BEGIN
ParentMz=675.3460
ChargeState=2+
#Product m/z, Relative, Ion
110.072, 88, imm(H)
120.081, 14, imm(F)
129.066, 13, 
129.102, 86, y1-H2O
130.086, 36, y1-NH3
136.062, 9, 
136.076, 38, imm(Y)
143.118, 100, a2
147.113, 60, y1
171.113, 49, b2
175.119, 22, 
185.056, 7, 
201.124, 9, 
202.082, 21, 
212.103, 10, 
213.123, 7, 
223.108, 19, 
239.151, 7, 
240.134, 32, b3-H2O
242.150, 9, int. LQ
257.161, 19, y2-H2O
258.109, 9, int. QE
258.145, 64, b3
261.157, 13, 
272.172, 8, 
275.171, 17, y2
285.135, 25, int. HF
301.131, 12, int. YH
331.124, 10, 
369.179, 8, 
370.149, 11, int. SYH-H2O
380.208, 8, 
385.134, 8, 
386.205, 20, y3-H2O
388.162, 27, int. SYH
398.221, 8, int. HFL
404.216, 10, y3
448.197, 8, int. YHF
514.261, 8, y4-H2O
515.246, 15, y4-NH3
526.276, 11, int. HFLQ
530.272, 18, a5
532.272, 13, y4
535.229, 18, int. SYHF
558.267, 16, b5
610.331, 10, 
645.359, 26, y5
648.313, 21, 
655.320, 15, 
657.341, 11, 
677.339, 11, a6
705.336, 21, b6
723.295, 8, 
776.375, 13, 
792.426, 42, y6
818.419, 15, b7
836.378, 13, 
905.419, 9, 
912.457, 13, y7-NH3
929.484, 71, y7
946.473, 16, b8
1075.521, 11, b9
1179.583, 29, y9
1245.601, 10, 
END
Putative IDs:
1. AVSYHFLQEQK 99%
PTMs: none
Molecular formula: C62H92N16O18
Calculated mass: 1348.6776 Da
Precursor mass error: -0.1 ppm
Explained intensity: 79%
Bond coverage: 9 of 10
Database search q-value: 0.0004
Precursor neutral mass: 1348.677 Da

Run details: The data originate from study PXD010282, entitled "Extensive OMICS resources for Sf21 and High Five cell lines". Organisms in this study: Spodoptera frugiperda and Trichoplusia ni. The peptides result from digestion with trypsin. Fragment m/z values are singly charged equivalents where a charge could be assigned, and as recorded otherwise.